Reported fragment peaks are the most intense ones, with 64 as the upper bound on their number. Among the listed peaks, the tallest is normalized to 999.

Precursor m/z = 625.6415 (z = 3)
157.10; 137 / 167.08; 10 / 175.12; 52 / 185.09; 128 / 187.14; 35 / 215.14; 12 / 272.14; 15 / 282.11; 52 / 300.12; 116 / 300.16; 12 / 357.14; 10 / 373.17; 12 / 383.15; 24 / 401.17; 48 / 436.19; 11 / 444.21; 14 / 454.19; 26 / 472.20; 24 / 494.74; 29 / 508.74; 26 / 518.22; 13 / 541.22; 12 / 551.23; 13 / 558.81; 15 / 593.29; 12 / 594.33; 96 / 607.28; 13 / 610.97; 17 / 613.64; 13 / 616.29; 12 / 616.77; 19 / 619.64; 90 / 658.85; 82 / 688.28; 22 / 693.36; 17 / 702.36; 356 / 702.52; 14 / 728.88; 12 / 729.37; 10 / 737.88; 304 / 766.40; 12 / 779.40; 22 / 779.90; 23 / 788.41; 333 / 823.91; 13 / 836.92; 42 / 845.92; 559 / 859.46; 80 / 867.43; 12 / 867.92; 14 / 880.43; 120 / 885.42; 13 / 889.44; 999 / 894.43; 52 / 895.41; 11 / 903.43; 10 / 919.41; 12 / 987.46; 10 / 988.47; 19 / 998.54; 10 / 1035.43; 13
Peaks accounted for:
- 175.12: y1 +R
- 859.46: y8
- 558.81: y10 2+ +TR
- 594.33: y11 2+ +A
- 658.85: y12 2+ +E
- 702.36: y13 2+ +S
- 737.88: y14 2+ +A
- 788.41: y15 2+ +T
- 845.92: y16 2+ +D
- 889.44: y17 2+ +S
- 185.09: b2 +PS
- 300.12: b3 +D
- 401.17: b4 +T
- 472.20: b5 +A
- 688.28: b7 +SE
- 508.74: b10 2+ +ATR
- 272.14: y2-NH3
- 998.54: y9-NH3
- 693.36: y13-H2O 2+
- 728.88: y14-H2O 2+
- 729.37: y14-NH3 2+
- 779.40: y15-H2O 2+
- 836.92: y16-H2O 2+
- 880.43: y17-H2O 2+
- 167.08: b2-H2O
- 282.11: b3-H2O
- 383.15: b4-H2O
- 454.19: b5-H2O
- 541.22: b6-H2O
- 157.10: a2
- 373.17: a4
- 444.21: a5
- 619.64: prec-H2O 3+
- 187.14: int(TL-CO)
- 215.14: int(TL)
- 779.90: y15-H2O 2+ M+1
First choice: PSDTASEATRPATSTLNR [0.99]
Modifications: none; Explained intensity: 91%; Order not shown by the fragments: T9-R10, P11-N17

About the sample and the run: Source species: Cricetulus griseus. Recorded for this sample: strain: CHO-K1 (monoclonal antibody producing); material: cells; medium: SFM-II; treatment: temperature shift to 31 °C. Proteins were proteolysed with trypsin. Instrument and fragmentation method: Orbitrap Eclipse, HCD.